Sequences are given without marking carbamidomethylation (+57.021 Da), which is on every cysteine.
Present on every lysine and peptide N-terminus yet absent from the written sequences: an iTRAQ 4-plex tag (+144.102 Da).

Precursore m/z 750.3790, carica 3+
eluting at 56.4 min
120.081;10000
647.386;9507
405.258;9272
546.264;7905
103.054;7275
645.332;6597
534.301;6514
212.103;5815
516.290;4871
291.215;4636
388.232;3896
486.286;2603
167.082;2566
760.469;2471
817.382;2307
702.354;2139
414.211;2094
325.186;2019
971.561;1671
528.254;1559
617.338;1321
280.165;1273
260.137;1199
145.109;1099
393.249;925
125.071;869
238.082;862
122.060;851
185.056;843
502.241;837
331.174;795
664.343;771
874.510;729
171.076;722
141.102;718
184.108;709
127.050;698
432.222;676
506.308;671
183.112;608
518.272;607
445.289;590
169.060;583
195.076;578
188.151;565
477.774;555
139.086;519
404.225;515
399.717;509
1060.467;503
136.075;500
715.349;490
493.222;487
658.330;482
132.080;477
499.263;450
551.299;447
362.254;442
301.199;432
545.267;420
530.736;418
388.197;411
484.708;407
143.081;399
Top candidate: DATNVGDEGGFAPNILENK
Est. probability: 99%
Other contenders: -
Precursor mass error: -2.8 ppm; Share of listed intensity explained: 76%; Backbone bonds with an ion: 15 of 18; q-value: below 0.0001; Source protein: Alpha-enolase (ENO1, P06733); Protein positions: 203-221; Order not fixed by the main ion series: E8-G10, F11-A12
Peaks accounted for:
120.081;10000 <imm(F)>
647.386;9507 <y4>
405.258;9272 <y2>
546.264;7905 <b4>
103.054;7275 <n/a>
645.332;6597 <b5>
534.301;6514 <y3>
212.103;5815 <int PN>
516.290;4871 <y3-H2O>
291.215;4636 <y1>
388.232;3896 <y2-NH3>
486.286;2603 <y7^2>
167.082;2566 <n/a>
760.469;2471 <y5>
817.382;2307 <b7>
702.354;2139 <b6>
414.211;2094 <b3-H2O>
325.186;2019 <int PNI>
971.561;1671 <y7>
528.254;1559 <b4-H2O>
617.338;1321 <a5>
280.165;1273 <n/a>
260.137;1199 <b1>
145.109;1099 <cleaved tag>
393.249;925 <n/a>
125.071;869 <n/a>
238.082;862 <n/a>
122.060;851 <n/a>
185.056;843 <n/a>
502.241;837 <n/a>
331.174;795 <b2>
664.343;771 <n/a>
874.510;729 <y6>
171.076;722 <n/a>
141.102;718 <n/a>
184.108;709 <int PN-CO>
127.050;698 <n/a>
432.222;676 <b3>
506.308;671 <n/a>
183.112;608 <n/a>
518.272;607 <a4>
445.289;590 <n/a>
169.060;583 <n/a>
195.076;578 <n/a>
188.151;565 <n/a>
477.774;555 <y7-NH3^2>
139.086;519 <n/a>
404.225;515 <a3>
399.717;509 <n/a>
1060.467;503 <b10>
136.075;500 <n/a>
715.349;490 <n/a>
493.222;487 <n/a>
658.330;482 <n/a>
132.080;477 <n/a>
499.263;450 <n/a>
551.299;447 <n/a>
362.254;442 <n/a>
301.199;432 <n/a>
545.267;420 <n/a>
530.736;418 <n/a>
388.197;411 <n/a>
484.708;407 <n/a>
143.081;399 <n/a>

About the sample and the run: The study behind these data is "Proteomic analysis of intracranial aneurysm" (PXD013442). Source organism: Homo sapiens. Protease used: trypsin. Instrument and fragmentation method: LTQ Orbitrap, HCD.